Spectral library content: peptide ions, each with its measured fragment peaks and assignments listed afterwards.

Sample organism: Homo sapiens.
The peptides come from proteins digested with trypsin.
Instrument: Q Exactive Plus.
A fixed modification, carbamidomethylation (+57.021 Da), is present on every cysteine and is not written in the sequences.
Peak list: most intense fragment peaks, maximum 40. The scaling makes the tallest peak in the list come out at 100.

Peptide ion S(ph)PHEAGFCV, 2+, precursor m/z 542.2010
(120.081 95%) immonium F,(129.101 9%),(133.043 100%) immonium C(cam),(165.102 13%),(167.081 9%) b2-98,
(175.118 7%),(215.083 23%),(232.111 14%),(235.118 9%) int. PH,(260.104 32%) y2-18,
(261.087 18%),(267.108 9%) int. HE,(278.116 52%) y2,(281.124 10%) b6-98^2+,(304.139 70%) b3-98,
(340.660 31%),(354.657 10%) b7-98^2+,(363.170 11%),(375.171 12%),(384.105 13%) b3-18,
(389.648 26%),(395.166 9%) int. HEAG,(402.114 7%) b3,(433.183 21%) b4-98,(492.217 11%) int. PHEAG,
(504.219 23%) b5-98,(513.148 10%) b4-18,(514.239 11%),(531.156 15%) b4,(561.239 69%) b6-98,
(602.195 13%) b5,(611.286 11%),(630.260 13%),(639.287 16%) int. PHEAGF,(659.216 63%) b6,
(680.313 39%),(690.295 11%),(708.308 89%) b7-98,(778.282 16%),(806.284 39%) b7
Confidence: confident

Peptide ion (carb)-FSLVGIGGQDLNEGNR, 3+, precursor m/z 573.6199
(120.081 51%) immonium F,(129.102 4%),(132.076 5%),(136.062 4%),(143.117 28%) int. GI-28,
(152.056 16%),(163.086 52%) a1,(171.112 13%) int. GI,(173.128 6%) int. SL-28,(175.119 17%) y1,
(185.165 5%),(186.087 7%) int. GQ,(191.081 36%) b1,(201.122 15%) int. SL,(217.097 15%),
(235.108 7%),(243.108 13%) int. GGQ,(244.090 5%) int. QD,(260.103 49%) b2-18,(270.180 5%) int. LVG,
(278.112 54%) b2,(284.088 4%),(301.114 5%) int. GQD,(339.200 4%),(341.107 6%),
(346.183 54%) y3,(357.214 6%) int. SLVG,(358.133 7%) int. GGQD,(363.200 7%) a3,(373.186 66%) b3-18,
(391.198 36%) b3,(475.224 37%) y4,(490.266 15%) b4,(493.206 5%),(547.288 7%) b5,
(589.268 100%) y5,(702.353 58%) y6,(817.379 86%) y7,(1002.467 21%) y9,(1059.480 92%) y10
Confidence: fairly confident